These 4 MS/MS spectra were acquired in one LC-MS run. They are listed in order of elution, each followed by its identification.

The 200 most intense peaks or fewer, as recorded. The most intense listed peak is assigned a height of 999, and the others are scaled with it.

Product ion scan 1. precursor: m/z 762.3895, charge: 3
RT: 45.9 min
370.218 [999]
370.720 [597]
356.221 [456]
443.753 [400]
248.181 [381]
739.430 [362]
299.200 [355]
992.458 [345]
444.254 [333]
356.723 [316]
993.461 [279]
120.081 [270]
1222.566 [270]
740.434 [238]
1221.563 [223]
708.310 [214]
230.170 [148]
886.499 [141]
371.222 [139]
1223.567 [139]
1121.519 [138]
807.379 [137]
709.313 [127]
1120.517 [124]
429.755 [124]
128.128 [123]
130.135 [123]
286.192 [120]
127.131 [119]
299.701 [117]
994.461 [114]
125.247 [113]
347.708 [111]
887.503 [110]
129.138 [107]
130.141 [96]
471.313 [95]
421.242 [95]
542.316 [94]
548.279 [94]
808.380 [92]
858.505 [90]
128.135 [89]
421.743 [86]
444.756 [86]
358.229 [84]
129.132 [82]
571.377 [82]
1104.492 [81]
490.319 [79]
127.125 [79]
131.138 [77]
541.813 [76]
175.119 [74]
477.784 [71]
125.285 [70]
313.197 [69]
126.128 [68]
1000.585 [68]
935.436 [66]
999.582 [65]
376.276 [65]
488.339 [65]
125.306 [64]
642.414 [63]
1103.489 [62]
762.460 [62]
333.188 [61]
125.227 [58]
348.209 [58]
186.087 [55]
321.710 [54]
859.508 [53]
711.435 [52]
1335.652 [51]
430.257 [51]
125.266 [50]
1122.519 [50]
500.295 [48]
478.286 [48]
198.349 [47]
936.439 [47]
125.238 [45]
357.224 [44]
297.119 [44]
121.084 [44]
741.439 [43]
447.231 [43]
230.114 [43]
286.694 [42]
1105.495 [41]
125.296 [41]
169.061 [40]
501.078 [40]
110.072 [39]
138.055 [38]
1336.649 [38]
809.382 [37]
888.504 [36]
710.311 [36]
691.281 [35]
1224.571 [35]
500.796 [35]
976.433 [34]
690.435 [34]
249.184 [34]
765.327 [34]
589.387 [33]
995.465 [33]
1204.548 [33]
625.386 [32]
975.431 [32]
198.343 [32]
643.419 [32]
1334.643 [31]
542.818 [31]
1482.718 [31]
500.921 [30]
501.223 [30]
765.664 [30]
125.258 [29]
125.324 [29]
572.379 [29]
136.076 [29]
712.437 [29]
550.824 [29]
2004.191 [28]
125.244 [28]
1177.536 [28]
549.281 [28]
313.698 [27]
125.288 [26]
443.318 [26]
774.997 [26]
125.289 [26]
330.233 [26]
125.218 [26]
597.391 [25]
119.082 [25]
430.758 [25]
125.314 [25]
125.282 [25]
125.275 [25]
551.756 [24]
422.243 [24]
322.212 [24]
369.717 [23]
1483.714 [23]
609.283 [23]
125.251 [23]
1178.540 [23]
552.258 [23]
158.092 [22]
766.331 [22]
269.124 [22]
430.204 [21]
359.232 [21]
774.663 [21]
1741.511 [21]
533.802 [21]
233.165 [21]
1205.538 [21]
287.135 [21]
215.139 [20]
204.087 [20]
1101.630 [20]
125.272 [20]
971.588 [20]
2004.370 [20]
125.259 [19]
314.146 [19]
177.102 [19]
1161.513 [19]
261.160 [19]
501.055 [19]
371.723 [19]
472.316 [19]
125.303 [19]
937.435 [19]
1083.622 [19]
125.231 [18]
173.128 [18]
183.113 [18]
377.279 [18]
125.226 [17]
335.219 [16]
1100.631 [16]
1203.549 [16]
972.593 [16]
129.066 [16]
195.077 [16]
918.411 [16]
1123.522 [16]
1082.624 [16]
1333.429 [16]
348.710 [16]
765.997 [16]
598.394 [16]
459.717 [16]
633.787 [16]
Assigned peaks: 175.119 [y1 +R]; 333.188 [y3 +GT]; 447.231 [y4 +N]; 548.279 [y5 +T]; 708.310 [y6 +C(cam)]; 807.379 [y7 +V]; 935.436 [y8 +Q]; 992.458 [y9 +G]; 1120.517 [y10 +Q]; 1221.563 [y11 +T]; 1334.643 [y12 +L]; 358.229 [b2 +(tmt)-GA]; 471.313 [b3 +L]; 158.092 [y1-NH3]; 430.204 [y4-NH3]; 691.281 [y6-NH3]; 918.411 [y8-NH3]; 975.431 [y9-NH3]; 1103.489 [y10-NH3]; 551.756 [y10-H2O^2]; 1203.549 [y11-H2O]; 1204.548 [y11-NH3]; 625.386 [b5-CH4SO]; 739.430 [b6-CH4SO]; 886.499 [b7-CH4SO]; 999.582 [b8-CH4SO]; 1100.631 [b9-CH4SO]; 330.233 [a2]; 443.318 [a3]; 269.124 [TQG-H2O internal]; 287.135 [TQG internal]; 314.146 [QGQ internal]; 120.081 [Imm-F]; 230.170 [whole tag]; 126.128 [reporter ion]; 127.125 [reporter ion]; 127.131 [reporter ion]; 128.128 [reporter ion]; 128.135 [reporter ion]; 129.132 [reporter ion]; 129.138 [reporter ion]; 130.135 [reporter ion]; 130.141 [reporter ion]; 131.138 [reporter ion]; 121.084 [Imm-F M+1]; 359.232 [b2 M+1]; 472.316 [b3 M+1]; 549.281 [y5 M+1]; 552.258 [y10-H2O^2 M+1]; 709.313 [y6 M+1]; 710.311 [y6 M+2]; 740.434 [b6-CH4SO M+1]; 741.439 [b6-CH4SO M+2]; 808.380 [y7 M+1]; 809.382 [y7 M+2]; 887.503 [b7-CH4SO M+1]; 888.504 [b7-CH4SO M+2]; 936.439 [y8 M+1]; 937.435 [y8 M+2]; 976.433 [y9-NH3 M+1]; 993.461 [y9 M+1]; 994.461 [y9 M+2]; 995.465 [y9 M+3]; 1000.585 [b8-CH4SO M+1]; 1101.630 [b9-CH4SO M+1]; 1104.492 [y10-NH3 M+1]; 1105.495 [y10-NH3 M+2]; 1121.519 [y10 M+1]; 1122.519 [y10 M+2]; 1123.522 [y10 M+3]; 1222.566 [y11 M+1]; 1223.567 [y11 M+2]; 1224.571 [y11 M+3]; 1335.652 [y12 M+1]; 1336.649 [y12 M+2]
Proposed peptide: (tmt)-GALM(ox)ANFLTQGQVC(cam)TNGTR isolated at M+1
Probability: 0.85
Runners-up: none of these [0.15]

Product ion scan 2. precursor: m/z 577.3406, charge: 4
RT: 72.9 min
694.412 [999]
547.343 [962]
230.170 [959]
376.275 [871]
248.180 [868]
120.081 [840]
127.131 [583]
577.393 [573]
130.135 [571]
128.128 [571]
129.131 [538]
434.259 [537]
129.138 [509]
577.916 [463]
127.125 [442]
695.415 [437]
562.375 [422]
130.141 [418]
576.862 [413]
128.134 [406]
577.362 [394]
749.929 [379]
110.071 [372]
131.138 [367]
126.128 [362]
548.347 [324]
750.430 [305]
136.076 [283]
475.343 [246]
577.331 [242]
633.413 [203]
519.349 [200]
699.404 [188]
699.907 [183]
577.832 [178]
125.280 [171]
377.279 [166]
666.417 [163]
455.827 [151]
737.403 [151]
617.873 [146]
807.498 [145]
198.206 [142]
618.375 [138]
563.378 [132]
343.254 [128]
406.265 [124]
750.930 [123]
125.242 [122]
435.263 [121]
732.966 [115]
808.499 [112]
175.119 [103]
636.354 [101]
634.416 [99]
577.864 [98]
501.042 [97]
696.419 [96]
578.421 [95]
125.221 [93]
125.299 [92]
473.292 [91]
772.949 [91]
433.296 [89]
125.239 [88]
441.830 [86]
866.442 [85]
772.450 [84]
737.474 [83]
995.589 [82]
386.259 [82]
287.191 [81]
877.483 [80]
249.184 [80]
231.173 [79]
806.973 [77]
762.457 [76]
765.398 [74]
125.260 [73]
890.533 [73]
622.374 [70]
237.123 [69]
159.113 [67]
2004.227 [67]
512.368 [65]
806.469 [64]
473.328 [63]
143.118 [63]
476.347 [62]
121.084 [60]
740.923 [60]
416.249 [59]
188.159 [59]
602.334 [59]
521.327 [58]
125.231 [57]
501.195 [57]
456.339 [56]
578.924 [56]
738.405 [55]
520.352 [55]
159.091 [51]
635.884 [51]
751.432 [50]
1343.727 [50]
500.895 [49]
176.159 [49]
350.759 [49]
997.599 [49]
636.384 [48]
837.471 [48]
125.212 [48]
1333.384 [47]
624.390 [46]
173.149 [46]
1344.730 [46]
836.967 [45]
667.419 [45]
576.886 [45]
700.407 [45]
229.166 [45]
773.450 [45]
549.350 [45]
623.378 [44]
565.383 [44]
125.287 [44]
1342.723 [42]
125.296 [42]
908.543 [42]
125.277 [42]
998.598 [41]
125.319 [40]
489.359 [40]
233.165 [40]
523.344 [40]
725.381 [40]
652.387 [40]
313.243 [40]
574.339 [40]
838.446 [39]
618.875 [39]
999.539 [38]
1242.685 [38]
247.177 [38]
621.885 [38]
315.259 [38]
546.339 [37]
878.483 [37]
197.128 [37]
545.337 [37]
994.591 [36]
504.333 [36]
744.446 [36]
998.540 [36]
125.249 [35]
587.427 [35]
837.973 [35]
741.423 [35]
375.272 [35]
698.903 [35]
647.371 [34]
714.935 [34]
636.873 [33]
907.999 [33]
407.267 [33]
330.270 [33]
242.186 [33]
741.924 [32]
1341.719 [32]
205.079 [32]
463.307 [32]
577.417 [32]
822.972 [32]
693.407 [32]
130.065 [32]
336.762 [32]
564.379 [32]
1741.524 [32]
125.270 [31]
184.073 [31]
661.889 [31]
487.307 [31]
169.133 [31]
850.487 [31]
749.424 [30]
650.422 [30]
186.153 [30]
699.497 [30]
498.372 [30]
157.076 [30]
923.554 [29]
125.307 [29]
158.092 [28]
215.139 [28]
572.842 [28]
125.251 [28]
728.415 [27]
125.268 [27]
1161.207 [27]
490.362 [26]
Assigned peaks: 376.275 [y1 +K(tmt)]; 475.343 [y2 +V]; 562.375 [y3 +S]; 633.413 [y4 +A]; 762.457 [y5 +E]; 877.483 [y6 +D]; 617.873 [y7^2 +K(tmt)]; 699.404 [y8^2 +Y]; 749.929 [y9^2 +T]; 806.469 [y10^2 +I]; 287.191 [b1 +(tmt)-G]; 434.259 [b2 +F]; 547.343 [b3 +I]; 694.412 [b4 +F]; 807.498 [b5 +I]; 908.543 [b6 +T]; 714.935 [b8^2 +YK(tmt)]; 772.450 [b9^2 +D]; 836.967 [b10^2 +E]; 744.446 [y5-H2O]; 740.923 [y9-H2O^2]; 416.249 [b2-H2O]; 890.533 [b6-H2O]; 406.265 [a2]; 519.349 [a3]; 666.417 [a4]; 197.128 [IT-H2O internal]; 215.139 [IT internal]; 473.292 [K(tmt)D internal]; 521.327 [YK(tmt) internal]; 602.334 [K(tmt)DE internal]; 622.374 [TYK(tmt) internal]; 636.354 [YK(tmt)D internal]; 737.403 [TYK(tmt)D internal]; 765.398 [YK(tmt)DE internal]; 120.081 [Imm-F]; 136.076 [Imm-Y]; 230.170 [whole tag]; 126.128 [reporter ion]; 127.125 [reporter ion]; 127.131 [reporter ion]; 128.128 [reporter ion]; 128.134 [reporter ion]; 129.131 [reporter ion]; 129.138 [reporter ion]; 130.135 [reporter ion]; 130.141 [reporter ion]; 131.138 [reporter ion]; 121.084 [Imm-F M+1]; 231.173 [whole tag M+1]; 377.279 [y1 M+1]; 407.267 [a2 M+1]; 435.263 [b2 M+1]; 476.347 [y2 M+1]; 520.352 [a3 M+1]; 548.347 [b3 M+1]; 549.350 [b3 M+2]; 563.378 [y3 M+1]; 564.379 [y3 M+2]; 618.375 [y7^2 M+1]; 618.875 [y7^2 M+2]; 623.378 [TYK(tmt) internal M+1]; 634.416 [y4 M+1]; 667.419 [a4 M+1]; 695.415 [b4 M+1]; 696.419 [b4 M+2]; 699.907 [y8^2 M+1]; 700.407 [y8^2 M+2]; 738.405 [TYK(tmt)D internal M+1]; 741.423 [y9-H2O^2 M+1]; 741.924 [y9-H2O^2 M+2]; 750.430 [y9^2 M+1]; 750.930 [y9^2 M+2]; 751.432 [y9^2 M+3]; 772.949 [b9^2 M+1]; 773.450 [b9^2 M+2]; 806.973 [y10^2 M+1]; 808.499 [b5 M+1]; 837.471 [b10^2 M+1]; 837.973 [b10^2 M+2]; 878.483 [y6 M+1]
Proposed peptide: (tmt)-GFIFITYK(tmt)DEASVK(tmt) isolated at M+1
Probability: 0.99

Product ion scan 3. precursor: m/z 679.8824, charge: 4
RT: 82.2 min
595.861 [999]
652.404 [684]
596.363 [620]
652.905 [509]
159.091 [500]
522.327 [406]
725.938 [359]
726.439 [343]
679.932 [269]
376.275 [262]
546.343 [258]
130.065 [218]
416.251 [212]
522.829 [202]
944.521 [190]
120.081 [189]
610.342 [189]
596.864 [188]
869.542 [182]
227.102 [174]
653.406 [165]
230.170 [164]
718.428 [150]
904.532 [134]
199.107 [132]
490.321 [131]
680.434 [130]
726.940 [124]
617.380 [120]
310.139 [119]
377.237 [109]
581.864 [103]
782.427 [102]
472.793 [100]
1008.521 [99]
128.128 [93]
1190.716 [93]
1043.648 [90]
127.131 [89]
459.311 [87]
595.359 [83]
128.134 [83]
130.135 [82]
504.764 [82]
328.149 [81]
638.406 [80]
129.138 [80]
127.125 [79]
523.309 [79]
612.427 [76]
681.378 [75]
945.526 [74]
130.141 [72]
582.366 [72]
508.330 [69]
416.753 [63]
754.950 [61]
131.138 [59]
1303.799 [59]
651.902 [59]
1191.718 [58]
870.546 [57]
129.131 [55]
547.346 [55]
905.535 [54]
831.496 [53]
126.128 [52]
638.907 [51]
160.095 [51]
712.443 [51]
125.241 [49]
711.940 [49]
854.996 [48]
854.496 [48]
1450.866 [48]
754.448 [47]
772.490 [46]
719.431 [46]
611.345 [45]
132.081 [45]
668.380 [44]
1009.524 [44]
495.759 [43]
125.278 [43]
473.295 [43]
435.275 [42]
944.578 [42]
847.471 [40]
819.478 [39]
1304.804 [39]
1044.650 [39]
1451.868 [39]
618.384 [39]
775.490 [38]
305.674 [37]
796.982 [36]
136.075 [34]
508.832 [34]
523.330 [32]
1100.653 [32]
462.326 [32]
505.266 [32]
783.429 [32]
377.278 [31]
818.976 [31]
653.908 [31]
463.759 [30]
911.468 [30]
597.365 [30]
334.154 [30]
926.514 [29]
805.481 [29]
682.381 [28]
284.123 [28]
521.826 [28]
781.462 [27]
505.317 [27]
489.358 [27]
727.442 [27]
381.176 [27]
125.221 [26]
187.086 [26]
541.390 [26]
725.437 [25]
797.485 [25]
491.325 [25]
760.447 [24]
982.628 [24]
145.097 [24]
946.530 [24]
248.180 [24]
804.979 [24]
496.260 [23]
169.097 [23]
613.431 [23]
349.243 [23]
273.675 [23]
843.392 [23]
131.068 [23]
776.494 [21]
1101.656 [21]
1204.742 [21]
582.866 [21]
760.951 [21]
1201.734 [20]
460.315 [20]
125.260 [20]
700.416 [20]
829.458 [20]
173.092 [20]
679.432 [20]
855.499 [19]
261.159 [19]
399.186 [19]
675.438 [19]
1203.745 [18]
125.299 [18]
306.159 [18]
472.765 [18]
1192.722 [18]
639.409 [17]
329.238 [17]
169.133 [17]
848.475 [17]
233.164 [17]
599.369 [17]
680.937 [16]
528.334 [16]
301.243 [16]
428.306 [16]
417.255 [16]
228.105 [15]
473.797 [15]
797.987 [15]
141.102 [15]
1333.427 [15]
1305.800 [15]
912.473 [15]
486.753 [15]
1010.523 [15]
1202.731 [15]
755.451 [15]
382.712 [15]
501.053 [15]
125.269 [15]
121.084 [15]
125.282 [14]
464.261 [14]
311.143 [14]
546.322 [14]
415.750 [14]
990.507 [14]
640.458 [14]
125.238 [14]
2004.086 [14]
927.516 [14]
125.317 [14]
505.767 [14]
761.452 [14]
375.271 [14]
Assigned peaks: 376.275 [y1 +K(tmt)]; 523.309 [y2 +M(ox)]; 610.342 [y3 +S]; 305.674 [y3^2]; 782.427 [y5 +TA]; 911.468 [y6 +E]; 1008.521 [y7 +P]; 504.764 [y7^2]; 831.496 [b3 +(tmt)-K(tmt)ED]; 416.251 [b3^2]; 944.578 [b4 +L]; 472.793 [b4^2]; 1043.648 [b5 +V]; 522.327 [b5^2]; 1190.716 [b6 +F]; 595.861 [b6^2]; 1303.799 [b7 +I]; 652.404 [b7^2]; 1450.866 [b8 +F]; 725.938 [b8^2]; 818.976 [b9^2 +W]; 854.496 [b10^2 +A]; 459.311 [y2-CH4SO]; 546.343 [y3-CH4SO]; 273.675 [y3-CH4SO^2]; 617.380 [y4-CH4SO]; 718.428 [y5-CH4SO]; 382.712 [y5-H2O^2]; 847.471 [y6-CH4SO]; 944.521 [y7-CH4SO]; 990.507 [y7-H2O]; 472.765 [y7-CH4SO^2]; 495.759 [y7-H2O^2]; 141.102 [AP-CO internal]; 145.097 [TA-CO internal]; 169.097 [AP internal]; 173.092 [TA internal]; 199.107 [PE-CO internal]; 227.102 [PE internal]; 233.164 [FI-CO internal]; 261.159 [FI internal]; 306.159 [FW-CO internal]; 310.139 [PET-H2O internal]; 328.149 [PET internal]; 334.154 [FW internal]; 399.186 [APET internal]; 120.081 [Imm-F]; 159.091 [Imm-W]; 230.170 [whole tag]; 126.128 [reporter ion]; 127.125 [reporter ion]; 127.131 [reporter ion]; 128.128 [reporter ion]; 128.134 [reporter ion]; 129.131 [reporter ion]; 129.138 [reporter ion]; 130.135 [reporter ion]; 130.141 [reporter ion]; 131.138 [reporter ion]; 121.084 [Imm-F M+1]; 160.095 [Imm-W M+1]; 228.105 [PE internal M+1]; 311.143 [PET-H2O internal M+1]; 377.278 [y1 M+1]; 416.753 [b3^2 M+1]; 417.255 [b3^2 M+2]; 460.315 [y2-CH4SO M+1]; 473.295 [b4^2 M+1]; 473.797 [b4^2 M+2]; 496.260 [y7-H2O^2 M+1]; 505.266 [y7^2 M+1]; 505.767 [y7^2 M+2]; 522.829 [b5^2 M+1]; 523.330 [b5^2 M+2]; 547.346 [y3-CH4SO M+1]; 596.363 [b6^2 M+1]; 596.864 [b6^2 M+2]; 597.365 [b6^2 M+3]; 611.345 [y3 M+1]; 618.384 [y4-CH4SO M+1]; 652.905 [b7^2 M+1]; 653.406 [b7^2 M+2]; 653.908 [b7^2 M+3]; 719.431 [y5-CH4SO M+1]; 726.439 [b8^2 M+1]; 726.940 [b8^2 M+2]; 727.442 [b8^2 M+3]; 783.429 [y5 M+1]; 819.478 [b9^2 M+1]; 848.475 [y6-CH4SO M+1]; 854.996 [b10^2 M+1]; 855.499 [b10^2 M+2]; 912.473 [y6 M+1]; 945.526 [y7-CH4SO M+1]; 946.530 [y7-CH4SO M+2]; 1009.524 [y7 M+1]; 1010.523 [y7 M+2]; 1044.650 [b5 M+1]; 1191.718 [b6 M+1]; 1192.722 [b6 M+2]; 1304.804 [b7 M+1]; 1305.800 [b7 M+2]; 1451.868 [b8 M+1]
Proposed peptide: (tmt)-K(tmt)EDLVFIFWAPETASM(ox)K(tmt) isolated at M+1
Probability: 0.99

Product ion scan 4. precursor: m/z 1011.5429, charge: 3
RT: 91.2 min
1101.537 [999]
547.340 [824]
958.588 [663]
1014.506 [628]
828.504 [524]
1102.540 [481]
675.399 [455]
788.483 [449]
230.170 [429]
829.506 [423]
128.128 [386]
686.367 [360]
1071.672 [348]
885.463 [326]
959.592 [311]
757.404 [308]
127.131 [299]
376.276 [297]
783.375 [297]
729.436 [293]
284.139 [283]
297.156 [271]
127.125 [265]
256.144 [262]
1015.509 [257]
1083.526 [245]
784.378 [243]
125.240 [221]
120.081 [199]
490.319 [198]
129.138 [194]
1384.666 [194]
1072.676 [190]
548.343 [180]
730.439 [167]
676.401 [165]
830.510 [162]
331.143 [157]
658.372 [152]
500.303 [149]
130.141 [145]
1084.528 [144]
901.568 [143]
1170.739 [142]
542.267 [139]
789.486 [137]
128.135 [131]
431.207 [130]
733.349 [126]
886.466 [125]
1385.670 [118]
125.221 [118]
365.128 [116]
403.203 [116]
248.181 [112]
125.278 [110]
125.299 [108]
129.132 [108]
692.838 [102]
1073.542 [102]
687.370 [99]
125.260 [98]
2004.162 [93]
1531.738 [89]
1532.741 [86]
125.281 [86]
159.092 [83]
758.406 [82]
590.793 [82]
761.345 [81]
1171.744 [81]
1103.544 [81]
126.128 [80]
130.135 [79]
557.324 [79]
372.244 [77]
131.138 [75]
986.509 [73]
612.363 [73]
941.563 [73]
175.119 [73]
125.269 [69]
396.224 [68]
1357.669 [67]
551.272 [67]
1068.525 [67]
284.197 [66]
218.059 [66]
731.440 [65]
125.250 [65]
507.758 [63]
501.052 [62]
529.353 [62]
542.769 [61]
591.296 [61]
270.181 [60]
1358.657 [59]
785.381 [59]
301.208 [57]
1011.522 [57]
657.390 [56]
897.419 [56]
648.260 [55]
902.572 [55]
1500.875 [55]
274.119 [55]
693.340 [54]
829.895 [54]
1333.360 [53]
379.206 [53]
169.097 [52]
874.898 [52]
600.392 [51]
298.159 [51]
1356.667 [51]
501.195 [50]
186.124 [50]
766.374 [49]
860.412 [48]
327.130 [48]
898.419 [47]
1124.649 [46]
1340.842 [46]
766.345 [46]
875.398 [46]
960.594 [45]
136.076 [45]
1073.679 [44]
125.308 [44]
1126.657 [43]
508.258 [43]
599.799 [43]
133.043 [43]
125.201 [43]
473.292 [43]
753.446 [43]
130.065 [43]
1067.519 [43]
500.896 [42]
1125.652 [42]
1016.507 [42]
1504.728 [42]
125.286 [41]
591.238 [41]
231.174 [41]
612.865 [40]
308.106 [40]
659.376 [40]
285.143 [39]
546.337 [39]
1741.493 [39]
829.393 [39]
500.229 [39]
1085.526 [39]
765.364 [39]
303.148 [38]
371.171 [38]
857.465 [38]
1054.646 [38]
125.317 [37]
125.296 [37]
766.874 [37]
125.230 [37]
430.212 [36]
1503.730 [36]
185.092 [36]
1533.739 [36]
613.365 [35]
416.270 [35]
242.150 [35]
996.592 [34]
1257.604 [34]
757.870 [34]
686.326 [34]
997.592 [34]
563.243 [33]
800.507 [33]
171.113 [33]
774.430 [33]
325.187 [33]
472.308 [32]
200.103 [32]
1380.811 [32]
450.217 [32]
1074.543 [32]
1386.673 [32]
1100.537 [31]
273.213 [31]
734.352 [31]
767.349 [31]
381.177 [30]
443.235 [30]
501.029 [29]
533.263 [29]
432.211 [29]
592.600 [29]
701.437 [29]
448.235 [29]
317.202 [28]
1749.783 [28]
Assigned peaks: 376.276 [y1 +K(tmt)]; 490.319 [y2 +N]; 547.340 [y3 +G]; 675.399 [y4 +Q]; 788.483 [y5 +L]; 901.568 [y6 +L]; 958.588 [y7 +G]; 1071.672 [y8 +L]; 1170.739 [y9 +V]; 1340.842 [y11 +GL]; 1500.875 [y12 +C(cam)]; 301.208 [b1 +(tmt)-A]; 372.244 [b2 +A]; 500.303 [b3 +Q]; 557.324 [b4 +G]; 686.367 [b5 +Q(deam)]; 757.404 [b6 +A]; 885.463 [b7 +Q]; 1014.506 [b8 +E]; 1101.537 [b9 +S]; 1384.666 [b11 +PW]; 1531.738 [b12 +F]; 473.292 [y2-NH3]; 657.390 [y4-H2O]; 658.372 [y4-NH3]; 941.563 [y7-NH3]; 1054.646 [y8-NH3]; 1083.526 [b9-H2O]; 273.213 [a1]; 472.308 [a3]; 857.465 [a7]; 986.509 [a8]; 1073.542 [a9]; 1356.667 [a11]; 171.113 [GL internal]; 185.092 [SP internal]; 200.103 [AQ internal]; 218.059 [C(cam)G internal]; 242.150 [LQ internal]; 256.144 [PW-CO internal]; 270.181 [GLV internal]; 284.139 [PW internal]; 284.197 [LGL internal]; 308.106 [FC(cam) internal]; 331.143 [C(cam)GL internal]; 365.128 [FC(cam)G internal]; 371.171 [SPW internal]; 430.212 [C(cam)GLV internal]; 431.207 [PWF internal]; 591.238 [PWFC(cam) internal]; 648.260 [PWFC(cam)G internal]; 761.345 [PWFC(cam)GL internal]; 120.081 [Imm-F]; 133.043 [Imm-C(cam)]; 159.092 [Imm-W]; 230.170 [whole tag]; 126.128 [reporter ion]; 127.125 [reporter ion]; 127.131 [reporter ion]; 128.128 [reporter ion]; 128.135 [reporter ion]; 129.132 [reporter ion]; 129.138 [reporter ion]; 130.135 [reporter ion]; 130.141 [reporter ion]; 131.138 [reporter ion]; 231.174 [whole tag M+1]; 285.143 [PW internal M+1]; 432.211 [PWF internal M+1]; 548.343 [y3 M+1]; 659.376 [y4-NH3 M+1]; 676.401 [y4 M+1]; 687.370 [b5 M+1]; 758.406 [b6 M+1]; 789.486 [y5 M+1]; 886.466 [b7 M+1]; 902.572 [y6 M+1]; 959.592 [y7 M+1]; 960.594 [y7 M+2]; 1015.509 [b8 M+1]; 1016.507 [b8 M+2]; 1072.676 [y8 M+1]; 1073.679 [y8 M+2]; 1074.543 [a9 M+1]; 1084.528 [b9-H2O M+1]; 1085.526 [b9-H2O M+2]; 1102.540 [b9 M+1]; 1103.544 [b9 M+2]; 1171.744 [y9 M+1]; 1357.669 [a11 M+1]; 1385.670 [b11 M+1]; 1386.673 [b11 M+2]; 1532.741 [b12 M+1]; 1533.739 [b12 M+2]
Proposed peptide: (tmt)-AAQGQ(deam)AQESPWFC(cam)GLVLGLLQGNK(tmt) isolated at M+1
Probability: 0.90

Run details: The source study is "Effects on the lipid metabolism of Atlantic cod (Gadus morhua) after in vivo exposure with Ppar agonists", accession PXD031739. The sample under study is from Gadus morhua. Liver lysed in urea, trypsin digested, TMT 10-plex labelled, high-pH reversed-phase fractionated into 8 fractions, 2-hour nano-LC gradient, Q Exactive HF. Experimental condition: material: liver. For digestion, trypsin was used. Fragmentation method: HCD.